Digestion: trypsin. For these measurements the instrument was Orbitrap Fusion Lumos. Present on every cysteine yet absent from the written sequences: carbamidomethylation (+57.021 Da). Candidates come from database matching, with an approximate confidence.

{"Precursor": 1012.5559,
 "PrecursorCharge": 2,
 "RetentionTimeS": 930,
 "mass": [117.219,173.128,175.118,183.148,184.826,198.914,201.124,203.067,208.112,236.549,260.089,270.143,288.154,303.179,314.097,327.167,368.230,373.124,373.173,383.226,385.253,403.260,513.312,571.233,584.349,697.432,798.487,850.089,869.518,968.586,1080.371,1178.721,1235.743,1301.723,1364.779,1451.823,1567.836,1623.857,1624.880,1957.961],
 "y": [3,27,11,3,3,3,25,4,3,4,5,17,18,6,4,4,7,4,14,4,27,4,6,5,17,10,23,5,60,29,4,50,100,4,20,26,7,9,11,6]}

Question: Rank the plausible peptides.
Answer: SISLGDSEGPIVATLAQPLR
Confidence in the match: firm

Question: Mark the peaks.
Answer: y1 at 175.118 | y3 at 385.253 | y4 at 513.312 | y5 at 584.349 | y6 at 697.432 | y7 at 798.487 | y8 at 869.518 | y9 at 968.586 | y11 at 1178.721 | y12 at 1235.743 | y13 at 1364.779 | y14 at 1451.823 | y16 at 1623.857 | b2 at 201.124 | b3 at 288.154 | y3-NH3 at 368.230 | b3-H2O at 270.143 | b4-H2O at 383.226 | a2 at 173.128 | int(DS) at 203.067 | int(GDS) at 260.089 | int(SLGD) at 373.173

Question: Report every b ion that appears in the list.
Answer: b2 and b3.

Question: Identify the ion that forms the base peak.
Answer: The peak at m/z 1235.743 is the ion y12, which here means the last 12 residues (GPIVATLAQPLR), charge 1+.